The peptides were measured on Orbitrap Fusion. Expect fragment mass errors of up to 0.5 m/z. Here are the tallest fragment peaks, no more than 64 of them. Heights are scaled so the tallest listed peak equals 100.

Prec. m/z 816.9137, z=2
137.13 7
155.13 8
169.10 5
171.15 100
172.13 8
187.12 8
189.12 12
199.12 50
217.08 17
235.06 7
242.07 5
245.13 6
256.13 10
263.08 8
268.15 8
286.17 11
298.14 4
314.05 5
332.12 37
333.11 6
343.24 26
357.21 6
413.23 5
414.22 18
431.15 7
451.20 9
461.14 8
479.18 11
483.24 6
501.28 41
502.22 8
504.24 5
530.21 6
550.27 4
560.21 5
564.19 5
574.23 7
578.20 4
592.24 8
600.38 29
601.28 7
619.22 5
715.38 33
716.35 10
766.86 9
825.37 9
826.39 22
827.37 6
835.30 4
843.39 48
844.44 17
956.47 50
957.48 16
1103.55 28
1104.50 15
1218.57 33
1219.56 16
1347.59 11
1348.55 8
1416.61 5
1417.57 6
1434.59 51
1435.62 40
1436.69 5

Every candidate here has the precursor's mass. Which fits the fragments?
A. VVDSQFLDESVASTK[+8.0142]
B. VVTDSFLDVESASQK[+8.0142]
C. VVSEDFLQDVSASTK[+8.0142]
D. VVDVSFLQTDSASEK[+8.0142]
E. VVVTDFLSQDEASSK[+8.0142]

Answer: C

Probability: 99%
Annotation: y1-H2O 137.13 | y1 155.13 | a2 171.15 | b2 199.12 | y2 256.13 | b3-H2O 268.15 | b3 286.17 | y3 343.24 | y8-H2O^2 413.23 | y4 414.22 | y9^2 479.18 | y5-H2O 483.24 | y5 501.28 | b5 530.21 | y6 600.38 | y6 M+1 601.28 | y7 715.38 | y7 M+1 716.35 | y8-H2O 825.37 | y8-NH3 826.39 | y8-NH3 M+1 827.37 | y8 843.39 | y8 M+1 844.44 | y9 956.47 | y9 M+1 957.48 | y10 1103.55 | y10 M+1 1104.50 | y11 1218.57 | y12 1347.59 | y12 M+1 1348.55 | y13-H2O 1416.61 | y13-NH3 1417.57 | y13 1434.59 | y13 M+1 1435.62